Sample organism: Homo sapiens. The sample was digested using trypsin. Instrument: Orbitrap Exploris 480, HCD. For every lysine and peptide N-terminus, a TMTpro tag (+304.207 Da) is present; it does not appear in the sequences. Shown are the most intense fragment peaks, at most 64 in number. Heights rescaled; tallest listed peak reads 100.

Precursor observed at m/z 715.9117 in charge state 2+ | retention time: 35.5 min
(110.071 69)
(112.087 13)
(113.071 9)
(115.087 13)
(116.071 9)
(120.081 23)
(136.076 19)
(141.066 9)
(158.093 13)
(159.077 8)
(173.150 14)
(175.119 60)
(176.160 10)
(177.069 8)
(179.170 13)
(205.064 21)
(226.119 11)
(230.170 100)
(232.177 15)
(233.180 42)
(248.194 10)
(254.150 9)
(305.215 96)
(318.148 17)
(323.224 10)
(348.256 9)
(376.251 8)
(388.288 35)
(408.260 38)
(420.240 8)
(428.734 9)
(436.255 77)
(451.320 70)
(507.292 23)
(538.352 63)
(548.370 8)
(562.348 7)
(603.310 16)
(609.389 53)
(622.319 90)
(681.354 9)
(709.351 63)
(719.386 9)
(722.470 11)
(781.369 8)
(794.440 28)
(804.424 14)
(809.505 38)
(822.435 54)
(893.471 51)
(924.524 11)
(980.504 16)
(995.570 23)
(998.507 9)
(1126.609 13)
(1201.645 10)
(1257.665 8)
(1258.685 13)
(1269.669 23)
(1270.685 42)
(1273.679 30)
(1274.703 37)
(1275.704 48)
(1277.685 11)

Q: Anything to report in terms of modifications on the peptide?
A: Nope.

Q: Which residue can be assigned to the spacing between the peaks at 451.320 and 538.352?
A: Gap: 87.032 | Match: serine (S) | Residue mass: 87.032

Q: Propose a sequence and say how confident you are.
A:
1) MADSLASK | confident

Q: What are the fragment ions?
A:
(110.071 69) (?)
(112.087 13) (?)
(113.071 9) (?)
(115.087 13) (?)
(116.071 9) (?)
(120.081 23) (?)
(136.076 19) (?)
(141.066 9) (int AS-H2O)
(158.093 13) (?)
(159.077 8) (int AS)
(173.150 14) (?)
(175.119 60) (?)
(176.160 10) (?)
(177.069 8) (?)
(179.170 13) (?)
(205.064 21) (?)
(226.119 11) (?)
(230.170 100) (?)
(232.177 15) (?)
(233.180 42) (?)
(248.194 10) (?)
(254.150 9) (?)
(305.215 96) (whole tag)
(318.148 17) (?)
(323.224 10) (?)
(348.256 9) (?)
(376.251 8) (?)
(388.288 35) (?)
(408.260 38) (a(1))
(420.240 8) (?)
(428.734 9) (?)
(436.255 77) (b(1))
(451.320 70) (y(1))
(507.292 23) (b(2))
(538.352 63) (y(2))
(548.370 8) (?)
(562.348 7) (?)
(603.310 16) (?)
(609.389 53) (y(3))
(622.319 90) (b(3))
(681.354 9) (a(4))
(709.351 63) (b(4))
(719.386 9) (?)
(722.470 11) (y(4))
(781.369 8) (?)
(794.440 28) (a(5))
(804.424 14) (b(5)-H2O)
(809.505 38) (y(5))
(822.435 54) (b(5))
(893.471 51) (b(6))
(924.524 11) (y(6))
(980.504 16) (b(7))
(995.570 23) (y(7))
(998.507 9) (?)
(1126.609 13) (?)
(1201.645 10) (?)
(1257.665 8) (?)
(1258.685 13) (?)
(1269.669 23) (?)
(1270.685 42) (?)
(1273.679 30) (?)
(1274.703 37) (?)
(1275.704 48) (?)
(1277.685 11) (?)

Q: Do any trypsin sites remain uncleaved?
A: No missed cleavages.

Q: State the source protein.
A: BET1-like protein (BET1L, Q9NYM9), residues 24 to 31.